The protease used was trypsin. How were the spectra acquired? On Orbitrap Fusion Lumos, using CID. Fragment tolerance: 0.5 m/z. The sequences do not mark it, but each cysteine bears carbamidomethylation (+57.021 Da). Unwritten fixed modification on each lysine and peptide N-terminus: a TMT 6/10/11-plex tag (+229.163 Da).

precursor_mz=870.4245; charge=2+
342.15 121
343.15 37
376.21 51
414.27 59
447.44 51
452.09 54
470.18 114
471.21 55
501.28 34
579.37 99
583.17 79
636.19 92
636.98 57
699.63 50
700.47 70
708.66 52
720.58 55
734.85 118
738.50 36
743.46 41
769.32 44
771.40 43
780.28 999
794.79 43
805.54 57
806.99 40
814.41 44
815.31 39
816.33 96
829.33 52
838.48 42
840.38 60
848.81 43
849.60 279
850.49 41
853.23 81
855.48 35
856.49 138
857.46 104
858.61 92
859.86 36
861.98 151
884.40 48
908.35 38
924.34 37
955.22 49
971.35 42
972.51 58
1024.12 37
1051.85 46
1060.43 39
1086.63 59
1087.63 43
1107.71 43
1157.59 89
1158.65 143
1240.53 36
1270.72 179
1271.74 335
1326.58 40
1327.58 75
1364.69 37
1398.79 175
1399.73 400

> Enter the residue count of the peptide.
Peptide length = 14 residues.

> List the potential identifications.
ALSAGNIDDALQCY, 99%

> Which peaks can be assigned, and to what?
342.15 → y2
414.27 → b2
452.09 → y3-H2O
470.18 → y3
501.28 → b3
583.17 → y4
743.46 → b6
769.32 → y6
838.48 → b7-H2O
856.49 → b7
884.40 → y7
1086.63 → b9
1087.63 → b9 iso1
1157.59 → b10
1270.72 → b11
1326.58 → y12
1398.79 → b12

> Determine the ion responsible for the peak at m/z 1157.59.
m/z 1157.59 = b10; the first 10 residues (ALSAGNIDDA), charge 1+.

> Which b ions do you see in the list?
b2, b3, b6, b7, b9, b10, b11 and b12.

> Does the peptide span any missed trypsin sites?
None.